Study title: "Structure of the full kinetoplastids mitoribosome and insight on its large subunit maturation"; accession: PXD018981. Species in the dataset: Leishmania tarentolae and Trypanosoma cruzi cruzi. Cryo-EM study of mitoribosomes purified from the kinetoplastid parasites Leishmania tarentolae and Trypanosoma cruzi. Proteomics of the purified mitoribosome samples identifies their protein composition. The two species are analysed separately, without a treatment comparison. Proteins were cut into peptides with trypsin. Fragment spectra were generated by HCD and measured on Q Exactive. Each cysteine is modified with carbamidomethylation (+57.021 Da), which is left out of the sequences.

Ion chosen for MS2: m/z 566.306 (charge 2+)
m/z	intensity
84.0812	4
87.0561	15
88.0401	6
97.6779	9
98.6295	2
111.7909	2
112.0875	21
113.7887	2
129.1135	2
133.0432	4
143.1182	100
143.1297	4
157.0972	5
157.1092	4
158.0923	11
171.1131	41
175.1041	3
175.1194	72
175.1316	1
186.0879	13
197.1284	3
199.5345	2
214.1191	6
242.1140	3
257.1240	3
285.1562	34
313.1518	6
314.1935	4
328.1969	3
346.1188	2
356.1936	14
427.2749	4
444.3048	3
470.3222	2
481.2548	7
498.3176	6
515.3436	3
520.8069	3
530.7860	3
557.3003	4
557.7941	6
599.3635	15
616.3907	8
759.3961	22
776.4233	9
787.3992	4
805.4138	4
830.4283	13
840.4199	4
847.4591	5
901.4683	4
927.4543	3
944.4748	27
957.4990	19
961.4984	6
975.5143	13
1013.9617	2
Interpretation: AVNACTALRR (0.99)
Modified residues: only the fixed ones
Formula: C45H82N18O14S
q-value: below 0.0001
Ions assigned: imm(N) at 87.0561, imm(R-NH3) at 112.0875, imm(R) at 129.1135, imm(C(cam)) at 133.0432, a2 at 143.1182, y1-H2O at 157.1092, y1-NH3 at 158.0923, b2 at 171.1131, y1 at 175.1194, internal NA at 186.0879, internal VN at 214.1191, b3 at 285.1562, y2-NH3 at 314.1935, a4 at 328.1969, internal NAC at 346.1188, b4 at 356.1936, y3-NH3 at 427.2749, y3 at 444.3048, y8++ at 481.2548, y4-NH3 at 498.3176, y4 at 515.3436, y9++ at 530.7860, prec-H2O++ at 557.3003, prec-NH3++ at 557.7941, y5-NH3 at 599.3635, y5 at 616.3907, y6-NH3 at 759.3961, y6 at 776.4233, y7-NH3 at 830.4283, y7 at 847.4591, y8-NH3 at 944.4748, b9 at 957.4990, y8 at 961.4984